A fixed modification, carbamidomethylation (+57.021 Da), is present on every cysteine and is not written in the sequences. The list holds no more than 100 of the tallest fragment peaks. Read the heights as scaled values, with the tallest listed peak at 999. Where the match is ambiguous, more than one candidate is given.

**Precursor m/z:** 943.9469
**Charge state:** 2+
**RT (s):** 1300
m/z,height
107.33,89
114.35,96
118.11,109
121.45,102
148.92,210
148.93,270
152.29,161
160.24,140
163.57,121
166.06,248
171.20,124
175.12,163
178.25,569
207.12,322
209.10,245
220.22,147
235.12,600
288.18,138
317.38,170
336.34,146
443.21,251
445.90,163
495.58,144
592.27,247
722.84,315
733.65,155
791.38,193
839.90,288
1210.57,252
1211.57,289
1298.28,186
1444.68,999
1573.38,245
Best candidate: AHPHPHYVLQDNSTDR, probability 0.90
PTMs: none; Chemical formula: C81H119N27O26; Error: -1.4 ppm; Share of listed intensity explained: 41%; Bonds covered: 6 of 15; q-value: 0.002; Precursor neutral mass: 1885.879 Da
Ions assigned: y1 = 175.12; y5 = 592.27; y10 = 1210.57; y12 = 1444.68; y12²⁺ = 722.84; y13²⁺ = 791.38; y14²⁺ = 839.90; b2 = 209.10; b4 = 443.21; y10 isotope = 1211.57

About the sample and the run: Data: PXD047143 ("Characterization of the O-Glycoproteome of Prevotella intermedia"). Source organism: Prevotella intermedia ATCC 25611 = DSM 20706. Cleaved with trypsin. Instrument: Orbitrap Fusion Lumos.